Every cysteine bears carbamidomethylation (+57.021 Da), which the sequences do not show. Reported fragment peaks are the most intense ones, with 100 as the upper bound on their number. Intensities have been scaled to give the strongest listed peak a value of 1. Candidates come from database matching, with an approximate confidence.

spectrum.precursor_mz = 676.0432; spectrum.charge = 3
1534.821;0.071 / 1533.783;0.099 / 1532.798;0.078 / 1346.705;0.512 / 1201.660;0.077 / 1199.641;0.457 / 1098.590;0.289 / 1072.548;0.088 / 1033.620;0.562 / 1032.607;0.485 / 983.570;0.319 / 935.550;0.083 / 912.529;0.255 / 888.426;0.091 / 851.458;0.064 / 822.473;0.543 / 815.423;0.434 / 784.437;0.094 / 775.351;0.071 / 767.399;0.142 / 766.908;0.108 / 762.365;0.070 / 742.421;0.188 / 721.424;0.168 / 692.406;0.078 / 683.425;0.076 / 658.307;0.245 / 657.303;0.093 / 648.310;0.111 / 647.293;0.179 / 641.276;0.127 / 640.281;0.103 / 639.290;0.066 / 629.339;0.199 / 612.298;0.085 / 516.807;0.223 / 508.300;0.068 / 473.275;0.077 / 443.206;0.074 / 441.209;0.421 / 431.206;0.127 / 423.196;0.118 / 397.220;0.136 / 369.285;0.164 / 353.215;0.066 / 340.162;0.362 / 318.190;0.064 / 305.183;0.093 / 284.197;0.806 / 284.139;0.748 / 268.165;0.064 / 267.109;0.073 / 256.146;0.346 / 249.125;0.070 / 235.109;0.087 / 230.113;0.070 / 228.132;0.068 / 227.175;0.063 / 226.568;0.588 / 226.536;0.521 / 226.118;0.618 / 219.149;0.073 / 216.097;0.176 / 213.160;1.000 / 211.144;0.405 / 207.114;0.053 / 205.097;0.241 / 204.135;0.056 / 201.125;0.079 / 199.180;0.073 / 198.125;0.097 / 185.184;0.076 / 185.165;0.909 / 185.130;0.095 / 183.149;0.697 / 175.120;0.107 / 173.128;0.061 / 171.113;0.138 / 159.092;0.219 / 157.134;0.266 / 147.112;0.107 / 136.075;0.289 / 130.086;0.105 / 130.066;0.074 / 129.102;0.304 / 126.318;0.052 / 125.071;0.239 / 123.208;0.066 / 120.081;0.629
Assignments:
120.081 immonium F
129.102 y1-H2O+
130.086 y1-NH3+
136.075 immonium Y
147.112 y1+
159.092 immonium W
185.165 a2+
213.160 b2+
284.197 b3+
397.220 internal IPW
431.206 internal PWF
629.339 y4+
742.421 y5+
766.908 y12++
815.423 y13++
912.529 y7+
983.570 y8+
1098.590 y9+
1199.641 y10+
1346.705 y11+
1532.798 y12+
Candidate: IVAIPWFTDAGILYYRK 99%
Formula: C100H148N22O23; Theoretical neutral mass: 2025.1088 Da; Share of listed intensity explained: 38%; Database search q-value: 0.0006; Source protein: ABC transporter substrate-binding protein (CBS1_00235, A0ABX5QVM0); Residues: 128-144; Species: Fervidobacterium changbaicum; Precursor neutral mass: 2025.108 Da; Residues whose order the peaks leave open: I1-V2, G11-I12, Y14-R16

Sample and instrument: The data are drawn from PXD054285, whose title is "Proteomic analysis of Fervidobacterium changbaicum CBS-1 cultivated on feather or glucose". The biological material was derived from Fervidobacterium changbaicum. The digest was prepared with trypsin. Which instrument? Orbitrap Exploris 480.